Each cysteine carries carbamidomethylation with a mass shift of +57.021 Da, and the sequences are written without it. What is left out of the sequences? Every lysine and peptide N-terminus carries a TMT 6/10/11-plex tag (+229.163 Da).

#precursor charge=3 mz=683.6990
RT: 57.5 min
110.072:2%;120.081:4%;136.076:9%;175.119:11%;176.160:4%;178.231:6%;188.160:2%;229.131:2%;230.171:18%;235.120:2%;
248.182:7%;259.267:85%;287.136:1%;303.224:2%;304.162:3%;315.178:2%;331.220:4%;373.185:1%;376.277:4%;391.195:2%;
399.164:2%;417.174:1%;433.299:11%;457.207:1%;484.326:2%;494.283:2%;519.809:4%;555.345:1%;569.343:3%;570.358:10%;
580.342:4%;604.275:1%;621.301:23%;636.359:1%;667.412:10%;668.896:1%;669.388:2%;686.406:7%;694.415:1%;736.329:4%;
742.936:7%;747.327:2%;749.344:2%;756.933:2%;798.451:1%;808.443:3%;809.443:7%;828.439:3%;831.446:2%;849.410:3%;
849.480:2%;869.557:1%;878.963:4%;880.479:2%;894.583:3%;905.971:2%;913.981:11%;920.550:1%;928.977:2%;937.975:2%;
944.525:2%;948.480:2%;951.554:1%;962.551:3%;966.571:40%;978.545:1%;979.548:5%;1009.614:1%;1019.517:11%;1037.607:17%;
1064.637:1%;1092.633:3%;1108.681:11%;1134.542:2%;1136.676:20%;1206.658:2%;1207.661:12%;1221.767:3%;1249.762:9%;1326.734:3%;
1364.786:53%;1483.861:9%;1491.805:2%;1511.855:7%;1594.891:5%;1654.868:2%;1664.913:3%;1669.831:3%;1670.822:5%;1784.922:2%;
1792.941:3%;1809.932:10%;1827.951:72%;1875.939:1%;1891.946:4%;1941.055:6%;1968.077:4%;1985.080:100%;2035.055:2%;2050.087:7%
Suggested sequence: TYKDAVIDFM[Oxidation]SER (0.99)
Calculated monoisotopic mass: 2048.0654 Da | Explained intensity: 37% | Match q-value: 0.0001 | From protein: Aerobic glycerol-3-phosphate dehydrogenase (glpD, P18158) | Protein positions: 515-527 | Species: Bacillus subtilis | Neutral mass: 2048.075 Da | Order not fixed by the main ion series: K3-D4
Explained peaks:
175.119 y(1) +R
304.162 y(2) +E
391.195 y(3) +S
457.207 y(7) 2+
331.220 b(1) +T
494.283 b(2) +Y
966.571 b(4) +KD
1037.607 b(5) +A
1136.676 b(6) +V
1249.762 b(7) +I
1364.786 b(8) +D
1511.855 b(9) +F
287.136 y(2)-NH3
373.185 y(3)-H2O
621.301 y(5)-CH4SO
736.329 y(6)-CH4SO
849.410 y(7)-CH4SO
948.480 y(8)-CH4SO
1019.517 y(9)-CH4SO
1134.542 y(10)-CH4SO
1491.805 y(11)-CH4SO
1654.868 y(12)-CH4SO
1594.891 b(10)-CH4SO
928.977 b(12)-H2O 2+
303.224 a(1)
1009.614 a(5)
1108.681 a(6)
1221.767 a(7)
1483.861 a(9)
636.359 int. YKD
120.081 immonium F
136.076 immonium Y
230.171 tag ion

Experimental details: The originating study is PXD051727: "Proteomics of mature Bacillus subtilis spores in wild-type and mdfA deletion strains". Organism of origin: Bacillus subtilis PY79. The digesting enzyme was trypsin. Source instrument: Orbitrap Fusion.